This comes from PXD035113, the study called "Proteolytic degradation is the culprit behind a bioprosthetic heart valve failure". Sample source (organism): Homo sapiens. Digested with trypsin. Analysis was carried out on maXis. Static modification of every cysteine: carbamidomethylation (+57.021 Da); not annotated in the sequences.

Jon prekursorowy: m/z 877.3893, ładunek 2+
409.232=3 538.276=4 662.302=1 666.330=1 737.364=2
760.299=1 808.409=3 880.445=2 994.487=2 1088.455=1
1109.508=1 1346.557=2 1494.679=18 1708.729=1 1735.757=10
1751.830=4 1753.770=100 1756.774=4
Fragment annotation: y3 +PHR at 409.232 | y4 +E at 538.276 | y5 +Q at 666.330 | y6 +A at 737.364 | y7 +A at 808.409 | y8 +W at 994.487 | y9 +D at 1109.508 | y12 +PCQ at 1494.679 | b7 at 760.299 | b10 +WAA at 1088.455 | p at 1753.770
Match: TGTPCQDWAAQEPHR
Probability correct: 99%
PTMs: only the fixed ones | Chemical formula: C73H108N24O25S | Theoretical neutral mass: 1752.7638 Da | Mass error: +0.1 ppm | Cleavages seen: 8 of 14 | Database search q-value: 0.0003 | From protein: Plasminogen (PLG, P00747) | Position in protein: 498-512 | Taxon: Homo sapiens